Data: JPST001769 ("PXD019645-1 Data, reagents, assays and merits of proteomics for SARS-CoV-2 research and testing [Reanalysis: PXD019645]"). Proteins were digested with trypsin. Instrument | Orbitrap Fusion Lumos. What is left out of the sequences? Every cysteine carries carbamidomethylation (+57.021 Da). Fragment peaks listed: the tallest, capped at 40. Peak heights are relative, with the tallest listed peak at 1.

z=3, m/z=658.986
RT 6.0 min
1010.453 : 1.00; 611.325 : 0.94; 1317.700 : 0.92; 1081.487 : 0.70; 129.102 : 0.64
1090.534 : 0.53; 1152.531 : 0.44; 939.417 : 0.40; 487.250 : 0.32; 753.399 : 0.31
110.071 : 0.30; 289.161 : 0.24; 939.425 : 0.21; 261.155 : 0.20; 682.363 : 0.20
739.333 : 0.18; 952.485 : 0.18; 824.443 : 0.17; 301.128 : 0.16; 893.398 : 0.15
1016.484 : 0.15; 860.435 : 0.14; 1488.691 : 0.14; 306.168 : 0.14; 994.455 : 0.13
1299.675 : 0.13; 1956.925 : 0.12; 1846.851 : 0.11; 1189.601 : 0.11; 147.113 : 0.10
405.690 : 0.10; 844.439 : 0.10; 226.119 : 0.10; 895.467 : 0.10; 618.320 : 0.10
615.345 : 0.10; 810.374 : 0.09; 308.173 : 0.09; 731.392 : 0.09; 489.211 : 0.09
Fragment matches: imm H 110.071; y1-H2O 129.102; y1 147.113; y2 261.155; y4 487.250; y9-NH3 2+ 489.211; b8 844.439; y8 893.398; b14 1488.691; y17 1846.851
Assignment: KEGTSVLEHTSDGFPENK, probability 90%
Formula: C84H131N23O32 | Calculated monoisotopic mass: 1973.9330 Da | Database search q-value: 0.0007